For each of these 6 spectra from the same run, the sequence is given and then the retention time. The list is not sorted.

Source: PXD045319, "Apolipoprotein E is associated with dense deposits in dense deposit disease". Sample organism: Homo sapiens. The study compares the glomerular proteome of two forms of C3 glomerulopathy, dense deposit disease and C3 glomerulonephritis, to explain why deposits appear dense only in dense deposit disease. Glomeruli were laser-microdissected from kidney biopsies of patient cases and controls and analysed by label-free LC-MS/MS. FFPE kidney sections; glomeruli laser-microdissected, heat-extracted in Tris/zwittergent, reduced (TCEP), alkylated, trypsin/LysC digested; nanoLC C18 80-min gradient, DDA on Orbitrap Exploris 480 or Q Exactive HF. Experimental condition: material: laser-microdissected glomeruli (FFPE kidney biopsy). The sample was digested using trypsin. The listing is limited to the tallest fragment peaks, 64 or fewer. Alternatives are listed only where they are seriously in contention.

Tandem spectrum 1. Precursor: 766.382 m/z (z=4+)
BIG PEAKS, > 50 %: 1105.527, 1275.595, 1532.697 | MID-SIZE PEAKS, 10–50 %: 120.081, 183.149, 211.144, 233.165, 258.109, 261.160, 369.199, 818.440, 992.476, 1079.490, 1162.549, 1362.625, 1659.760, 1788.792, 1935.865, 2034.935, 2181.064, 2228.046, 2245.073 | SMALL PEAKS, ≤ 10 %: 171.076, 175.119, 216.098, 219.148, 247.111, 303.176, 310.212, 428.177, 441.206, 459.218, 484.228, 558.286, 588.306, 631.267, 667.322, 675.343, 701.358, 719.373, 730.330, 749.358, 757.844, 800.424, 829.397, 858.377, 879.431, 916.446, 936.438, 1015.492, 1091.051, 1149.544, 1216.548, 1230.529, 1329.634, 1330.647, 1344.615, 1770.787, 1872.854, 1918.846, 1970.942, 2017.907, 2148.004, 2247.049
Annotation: 175.119 = y1, 369.199 = y3, 484.228 = y4, 631.267 = y5, 730.330 = y6, 829.397 = y7, 1079.490 = y9, 1216.548 = y10, 1329.634 = y11, 1659.760 = y14, 1788.792 = y15, 1935.865 = y16, 2034.935 = y17, 2148.004 = y18, 2245.073 = y19, 261.160 = b2, 719.373 = b7, 818.440 = b8, 1015.492 = y9-CH4SO, 1770.787 = y15-H2O, 1918.846 = y16-NH3, 1970.942 = y17-CH4SO, 2017.907 = y17-NH3, 2181.064 = y19-CH4SO, 2228.046 = y19-NH3, 701.358 = b7-H2O, 800.424 = b8-H2O, 233.165 = a2, 310.212 = internal VPI, 120.081 = Imm-F, 1330.647 = y11 iso1
Putative peptide: IFVGSSQVPIVFENTDLHSYVVM(ox)N(deam)HGR
Estimated confidence: 99%
RT (min): 61.5

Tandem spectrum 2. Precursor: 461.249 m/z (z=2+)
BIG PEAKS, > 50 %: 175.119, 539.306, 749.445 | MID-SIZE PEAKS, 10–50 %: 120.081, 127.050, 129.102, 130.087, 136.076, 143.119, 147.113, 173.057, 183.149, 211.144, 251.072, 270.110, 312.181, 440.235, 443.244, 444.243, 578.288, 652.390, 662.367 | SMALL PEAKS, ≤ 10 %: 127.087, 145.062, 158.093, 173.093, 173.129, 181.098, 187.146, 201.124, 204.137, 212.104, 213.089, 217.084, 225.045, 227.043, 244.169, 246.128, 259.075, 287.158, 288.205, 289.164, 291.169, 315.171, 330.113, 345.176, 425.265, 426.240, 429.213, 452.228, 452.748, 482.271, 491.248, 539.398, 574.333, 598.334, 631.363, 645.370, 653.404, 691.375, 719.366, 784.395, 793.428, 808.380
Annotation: 175.119 = y1, 312.181 = y2, 440.235 = y3, 539.306 = y4, 652.390 = y5, 749.445 = y6, 173.057 = b2, 270.110 = b3, 158.093 = y1-NH3, 145.062 = a2, 183.149 = internal PI-CO, 211.144 = internal PI, 213.089 = internal DP
Putative peptide: GDPIVQHR
Estimated confidence: 99%
RT (min): 8.8

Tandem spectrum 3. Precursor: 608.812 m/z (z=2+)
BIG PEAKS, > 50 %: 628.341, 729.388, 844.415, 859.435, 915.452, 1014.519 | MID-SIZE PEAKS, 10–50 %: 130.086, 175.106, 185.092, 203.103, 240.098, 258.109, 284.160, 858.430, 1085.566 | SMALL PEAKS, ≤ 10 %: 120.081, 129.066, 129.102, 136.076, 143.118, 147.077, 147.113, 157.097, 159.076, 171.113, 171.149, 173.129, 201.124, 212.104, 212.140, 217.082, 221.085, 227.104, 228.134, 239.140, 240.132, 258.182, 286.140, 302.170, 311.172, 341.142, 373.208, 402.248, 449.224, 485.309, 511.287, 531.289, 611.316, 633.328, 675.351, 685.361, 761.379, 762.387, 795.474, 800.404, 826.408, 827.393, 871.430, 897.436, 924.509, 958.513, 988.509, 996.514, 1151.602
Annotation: 402.248 = y3, 531.289 = y4, 628.341 = y5, 729.388 = y6, 844.415 = y7, 915.452 = y8, 1014.519 = y9, 203.103 = b2, 302.170 = b3, 373.208 = b4, 611.316 = y5-NH3, 826.408 = y7-H2O, 827.393 = y7-NH3, 897.436 = y8-H2O, 449.224 = y8-H2O²⁺, 996.514 = y9-H2O, 185.092 = b2-H2O, 284.160 = b3-H2O, 175.106 = a2, 143.118 = internal VA-CO, 171.113 = internal VA, 173.129 = internal TV-CO, 201.124 = internal TV, 217.082 = internal DT, 227.104 = internal PE, 228.134 = internal NL, 286.140 = internal VAD, 341.142 = internal PEN
Putative peptide: TTVADTPENLR
Estimated confidence: 99%
RT (min): 21.4

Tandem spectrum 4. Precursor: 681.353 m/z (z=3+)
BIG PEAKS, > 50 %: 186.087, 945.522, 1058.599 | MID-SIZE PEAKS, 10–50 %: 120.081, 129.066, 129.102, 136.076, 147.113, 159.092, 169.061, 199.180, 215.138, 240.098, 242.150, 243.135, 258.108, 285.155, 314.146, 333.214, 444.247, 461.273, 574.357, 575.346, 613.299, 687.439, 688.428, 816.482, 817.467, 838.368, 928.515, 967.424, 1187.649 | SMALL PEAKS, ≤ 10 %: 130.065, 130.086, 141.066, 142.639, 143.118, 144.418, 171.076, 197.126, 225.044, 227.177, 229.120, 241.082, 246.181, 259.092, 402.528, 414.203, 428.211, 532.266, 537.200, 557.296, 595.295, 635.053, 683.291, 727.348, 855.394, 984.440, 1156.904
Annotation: 147.113 = y1, 246.181 = y2, 333.214 = y3, 461.273 = y4, 574.357 = y5, 687.439 = y6, 816.482 = y7, 945.522 = y8, 1058.599 = y9, 1187.649 = y10, 186.087 = b2, 285.155 = b3, 414.203 = b4, 613.299 = b6, 727.348 = b7, 855.394 = b8, 984.440 = b9, 129.102 = y1-H2O, 130.086 = y1-NH3, 444.247 = y4-NH3, 169.061 = b2-NH3, 838.368 = b8-NH3, 967.424 = b9-NH3, 199.180 = internal LI-CO, 215.138 = internal EL-CO, 227.177 = internal LI, 229.120 = internal VE, 240.098 = internal EQ-H2O, 241.082 = internal Q(deam)E-H2O, 242.150 = internal IQ, 243.135 = internal EL, 258.108 = internal EQ, 259.092 = internal Q(deam)E, 314.146 = internal QAN, 428.211 = internal VEQA
Putative peptide: GQVEQANQELQ(deam)ELIQSVK
Estimated confidence: 95%
RT (min): 72.8

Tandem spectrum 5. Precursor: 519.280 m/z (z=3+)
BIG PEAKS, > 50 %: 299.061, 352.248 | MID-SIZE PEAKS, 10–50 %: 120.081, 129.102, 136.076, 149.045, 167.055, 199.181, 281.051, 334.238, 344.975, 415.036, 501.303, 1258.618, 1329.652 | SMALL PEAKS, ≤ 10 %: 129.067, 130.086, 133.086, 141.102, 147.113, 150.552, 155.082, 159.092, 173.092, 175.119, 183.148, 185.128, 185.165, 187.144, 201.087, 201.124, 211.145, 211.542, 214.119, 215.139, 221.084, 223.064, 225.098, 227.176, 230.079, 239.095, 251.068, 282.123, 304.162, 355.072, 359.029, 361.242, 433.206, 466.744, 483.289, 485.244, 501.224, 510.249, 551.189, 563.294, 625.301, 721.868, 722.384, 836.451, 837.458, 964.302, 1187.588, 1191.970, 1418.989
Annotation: 175.119 = y1, 304.162 = y2, 433.206 = y3, 485.244 = y8²⁺, 1187.588 = y10, 1258.618 = y11, 1329.652 = y12, 721.868 = y13²⁺, 227.176 = b2, 199.181 = a2, 214.119 = internal AAA, 120.081 = Imm-F
Putative peptide: ILAAAFPARPDEQ(deam)R
Estimated confidence: 99%
RT (min): 34.8

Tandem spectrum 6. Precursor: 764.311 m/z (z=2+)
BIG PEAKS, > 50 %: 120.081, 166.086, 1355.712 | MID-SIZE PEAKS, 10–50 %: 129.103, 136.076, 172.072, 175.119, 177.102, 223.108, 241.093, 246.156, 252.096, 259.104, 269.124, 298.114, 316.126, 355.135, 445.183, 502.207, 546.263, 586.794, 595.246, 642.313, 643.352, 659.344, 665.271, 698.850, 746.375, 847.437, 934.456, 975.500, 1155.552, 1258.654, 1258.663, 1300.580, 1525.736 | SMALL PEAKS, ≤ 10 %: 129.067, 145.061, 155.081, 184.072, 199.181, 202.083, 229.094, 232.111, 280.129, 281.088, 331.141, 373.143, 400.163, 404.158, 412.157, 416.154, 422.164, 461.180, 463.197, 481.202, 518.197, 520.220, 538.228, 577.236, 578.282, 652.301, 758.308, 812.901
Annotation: 166.086 = y1, 223.108 = y2, 280.129 = y3, 481.202 = y6, 538.228 = y7, 595.246 = y8, 758.308 = y9, 172.072 = b3, 229.094 = b4, 316.126 = b5, 463.197 = b6, 520.220 = b7, 577.236 = y8-H2O, 298.114 = b5-H2O, 445.183 = b6-H2O, 502.207 = b7-H2O, 665.271 = b8-H2O, 184.072 = internal GGS-H2O, 202.083 = internal GGS, 259.104 = internal GGGS, 120.081 = Imm-F, 136.076 = Imm-Y
Putative peptide: GGGGSFGYSYGGGSGGGF
Estimated confidence: 99%
RT (min): 43.0